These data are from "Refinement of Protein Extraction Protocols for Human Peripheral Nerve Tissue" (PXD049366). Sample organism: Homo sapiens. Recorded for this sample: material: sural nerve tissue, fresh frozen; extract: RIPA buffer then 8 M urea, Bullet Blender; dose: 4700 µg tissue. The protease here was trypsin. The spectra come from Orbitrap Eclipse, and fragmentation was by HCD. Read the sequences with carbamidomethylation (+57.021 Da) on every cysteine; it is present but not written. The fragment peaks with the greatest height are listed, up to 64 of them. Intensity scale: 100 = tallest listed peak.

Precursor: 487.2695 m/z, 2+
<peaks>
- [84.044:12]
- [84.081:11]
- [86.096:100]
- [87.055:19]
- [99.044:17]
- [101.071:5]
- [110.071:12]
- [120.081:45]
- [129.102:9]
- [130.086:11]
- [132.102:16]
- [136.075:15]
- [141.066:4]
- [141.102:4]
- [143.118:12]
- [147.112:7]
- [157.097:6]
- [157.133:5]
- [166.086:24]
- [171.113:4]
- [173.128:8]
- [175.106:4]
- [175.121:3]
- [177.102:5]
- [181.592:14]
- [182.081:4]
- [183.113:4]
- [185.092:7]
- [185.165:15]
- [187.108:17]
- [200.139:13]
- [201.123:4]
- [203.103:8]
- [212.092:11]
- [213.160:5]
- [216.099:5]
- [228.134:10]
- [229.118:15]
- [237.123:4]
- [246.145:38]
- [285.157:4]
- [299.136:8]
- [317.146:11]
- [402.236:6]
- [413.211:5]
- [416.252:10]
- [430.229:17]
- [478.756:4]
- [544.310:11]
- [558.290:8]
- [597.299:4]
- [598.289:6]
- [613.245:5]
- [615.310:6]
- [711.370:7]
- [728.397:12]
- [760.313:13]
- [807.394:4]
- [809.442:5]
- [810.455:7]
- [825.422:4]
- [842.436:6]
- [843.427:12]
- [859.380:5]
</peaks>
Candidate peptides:
1. TTNIQGINL, 99%
PTMs: none
Formula: C41H72N12O15
Error: +0.4 ppm
Matched intensity: 53%
Order taken from the database: none
Matched peaks: 84.04 -> Imm-Q-NH3; 86.10 -> Imm-L/I; 87.06 -> Imm-N; 101.07 -> Imm-Q; 132.10 -> y1; 143.12 -> GI-CO internal; 171.11 -> GI internal; 175.11 -> a2; 185.09 -> b2-H2O; 203.10 -> b2; 216.10 -> TN internal; 228.13 -> y2-H2O; 229.12 -> y2-NH3; 246.15 -> y2; 285.16 -> GIN internal; 299.14 -> b3-H2O; 317.15 -> b3; 402.24 -> a4; 413.21 -> NIQG internal; 416.25 -> y4; 430.23 -> b4; 478.76 -> precursor-NH3^2; 544.31 -> y5; 558.29 -> b5; 597.30 -> b6-H2O; 598.29 -> b6-NH3; 615.31 -> b6; 711.37 -> b7-NH3; 728.40 -> b7; 842.44 -> b8